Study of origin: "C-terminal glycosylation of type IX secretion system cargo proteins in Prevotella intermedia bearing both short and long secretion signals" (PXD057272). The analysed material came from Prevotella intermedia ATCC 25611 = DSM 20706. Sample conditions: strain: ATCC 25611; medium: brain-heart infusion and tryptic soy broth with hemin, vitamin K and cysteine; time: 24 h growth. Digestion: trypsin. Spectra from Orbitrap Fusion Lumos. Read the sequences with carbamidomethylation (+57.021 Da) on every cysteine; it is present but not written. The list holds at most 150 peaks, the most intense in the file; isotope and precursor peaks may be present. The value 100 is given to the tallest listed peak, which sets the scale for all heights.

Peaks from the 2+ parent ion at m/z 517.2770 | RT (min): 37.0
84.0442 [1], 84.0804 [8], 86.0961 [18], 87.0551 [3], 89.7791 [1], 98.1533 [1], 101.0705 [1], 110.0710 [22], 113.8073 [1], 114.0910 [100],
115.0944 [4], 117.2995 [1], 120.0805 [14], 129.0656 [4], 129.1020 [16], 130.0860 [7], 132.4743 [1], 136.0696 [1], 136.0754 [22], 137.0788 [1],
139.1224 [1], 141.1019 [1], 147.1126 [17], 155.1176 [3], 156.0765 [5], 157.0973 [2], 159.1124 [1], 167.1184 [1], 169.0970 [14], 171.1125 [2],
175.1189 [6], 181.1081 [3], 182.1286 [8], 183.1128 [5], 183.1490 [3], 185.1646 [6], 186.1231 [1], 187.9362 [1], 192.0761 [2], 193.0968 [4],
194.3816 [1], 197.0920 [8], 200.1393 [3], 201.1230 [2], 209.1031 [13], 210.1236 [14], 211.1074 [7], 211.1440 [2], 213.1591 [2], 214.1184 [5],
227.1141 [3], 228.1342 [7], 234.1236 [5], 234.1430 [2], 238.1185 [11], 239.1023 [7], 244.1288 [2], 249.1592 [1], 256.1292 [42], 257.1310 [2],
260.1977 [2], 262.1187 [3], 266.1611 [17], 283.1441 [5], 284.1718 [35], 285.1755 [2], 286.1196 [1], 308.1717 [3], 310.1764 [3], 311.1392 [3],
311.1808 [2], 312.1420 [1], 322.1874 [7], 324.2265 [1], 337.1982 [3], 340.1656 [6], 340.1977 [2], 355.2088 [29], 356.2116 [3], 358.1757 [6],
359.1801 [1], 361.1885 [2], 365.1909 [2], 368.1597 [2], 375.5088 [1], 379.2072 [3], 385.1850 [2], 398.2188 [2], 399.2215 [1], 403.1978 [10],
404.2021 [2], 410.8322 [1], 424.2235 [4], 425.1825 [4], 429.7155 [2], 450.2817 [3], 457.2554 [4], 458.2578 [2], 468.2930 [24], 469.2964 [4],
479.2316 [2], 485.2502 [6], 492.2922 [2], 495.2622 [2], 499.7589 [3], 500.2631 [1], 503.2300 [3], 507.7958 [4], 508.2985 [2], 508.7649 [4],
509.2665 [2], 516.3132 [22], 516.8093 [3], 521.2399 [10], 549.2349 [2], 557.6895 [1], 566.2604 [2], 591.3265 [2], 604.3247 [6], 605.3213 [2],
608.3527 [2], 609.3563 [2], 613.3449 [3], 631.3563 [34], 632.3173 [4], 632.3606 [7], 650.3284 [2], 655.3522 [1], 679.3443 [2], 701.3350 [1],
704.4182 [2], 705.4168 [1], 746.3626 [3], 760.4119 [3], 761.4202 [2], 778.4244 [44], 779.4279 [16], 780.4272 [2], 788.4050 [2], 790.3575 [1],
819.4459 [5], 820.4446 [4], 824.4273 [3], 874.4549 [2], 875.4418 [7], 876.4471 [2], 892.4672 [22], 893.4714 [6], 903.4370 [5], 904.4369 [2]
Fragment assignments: imm K-NH3 (84.0804), imm L/I (86.0961), imm N (87.0551), imm H (110.0710), a1 (114.0910), a1 M+1 (115.0944), imm F (120.0805), y1-H2O (129.1020), y1-NH3 (130.0860), imm Y (136.0754), imm Y M+1 (137.0788), y1 (147.1126), AH-CO internal (181.1081), AH internal (209.1031), a2 (228.1342), NF-CO internal (234.1236), b2-H2O (238.1185), b2-NH3 (239.1023), b2 (256.1292), b2 M+1 (257.1310), NF internal (262.1187), y2-H2O (266.1611), FY-CO internal (283.1441), y2 (284.1718), y2 M+1 (285.1755), FY internal (311.1392), FY internal M+1 (312.1420), IAH internal (322.1874), y3-H2O (337.1982), y3 (355.2088), y3 M+1 (356.2116), b3-H2O (385.1850), b3 (403.1978), b3 M+1 (404.2021), FYI internal (424.2235), NFY internal (425.1825), y4-H2O (450.2817), y4 (468.2930), y4 M+1 (469.2964), YIAH internal (485.2502), FYIA internal (495.2622), precursor-NH3²⁺ (508.7649), precursor-NH3²⁺ M+1 (509.2665), b4-NH3 (549.2349), b4 (566.2604), y5 (631.3563), y5 M+1 (632.3606), b5 (679.3443), y6 (778.4244), y6 M+1 (779.4279), y6 M+2 (780.4272), y7-NH3 (875.4418), y7-NH3 M+1 (876.4471), y7 (892.4672), y7 M+1 (893.4714)
Call: [Acetyl]-VNFYIAHK (more likely than not, 65%); something else (less likely, 35%)
Measured neutral mass: 1032.539 Da